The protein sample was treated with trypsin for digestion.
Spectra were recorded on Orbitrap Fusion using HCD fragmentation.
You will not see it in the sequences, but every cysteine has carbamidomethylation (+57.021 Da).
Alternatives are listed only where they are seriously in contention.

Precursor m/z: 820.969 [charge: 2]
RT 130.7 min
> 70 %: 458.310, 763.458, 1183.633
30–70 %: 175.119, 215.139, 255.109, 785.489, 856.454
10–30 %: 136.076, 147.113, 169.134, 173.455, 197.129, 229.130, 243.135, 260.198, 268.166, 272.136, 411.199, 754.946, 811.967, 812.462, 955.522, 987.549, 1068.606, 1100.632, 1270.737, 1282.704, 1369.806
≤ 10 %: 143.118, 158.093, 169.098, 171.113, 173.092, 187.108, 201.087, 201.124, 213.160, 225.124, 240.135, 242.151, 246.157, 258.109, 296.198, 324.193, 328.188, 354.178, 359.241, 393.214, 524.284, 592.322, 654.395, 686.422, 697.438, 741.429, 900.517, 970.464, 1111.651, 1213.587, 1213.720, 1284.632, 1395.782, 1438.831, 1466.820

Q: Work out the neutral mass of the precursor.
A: First m/z − 1.00728, then × 2: 1639.923 Da.

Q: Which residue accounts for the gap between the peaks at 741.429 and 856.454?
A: That is a gap of 115.025, so it matches aspartate (D) (residue mass 115.027).

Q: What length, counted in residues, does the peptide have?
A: It contains 15 residues.

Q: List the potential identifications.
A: DRVGILSDVLDVIAR (confident, 99%)

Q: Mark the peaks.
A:
143.118	int(GI-CO)
158.093	y(1)-NH3
171.113	int(GI)
175.119	y(1)
201.124	int(LS)
213.160	int(VL)
229.130	y(2)-NH3
246.157	y(2)
255.109	b(2)-NH3
272.136	b(2)
328.188	int(DVL)
354.178	b(3)-NH3
359.241	y(3)
411.199	b(4)-NH3
458.310	y(4)
524.284	b(5)-NH3
592.322	b(11)^2
654.395	b(6)
686.422	y(6)
741.429	b(7)
754.946	y(14)-NH3^2
763.458	y(14)^2
785.489	y(7)
811.967	p-H2O^2
812.462	p-NH3^2
856.454	b(8)
900.517	y(8)
955.522	b(9)
987.549	y(9)
1068.606	b(10)
1100.632	y(10)
1183.633	b(11)
1213.720	y(11)
1270.737	y(12)
1282.704	b(12)
1369.806	y(13)
1395.782	b(13)
1438.831	a(14)
1466.820	b(14)

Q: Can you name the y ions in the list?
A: y1, y2, y3, y4, y6, y7, y8, y9, y10, y11, y12, y13 and y14.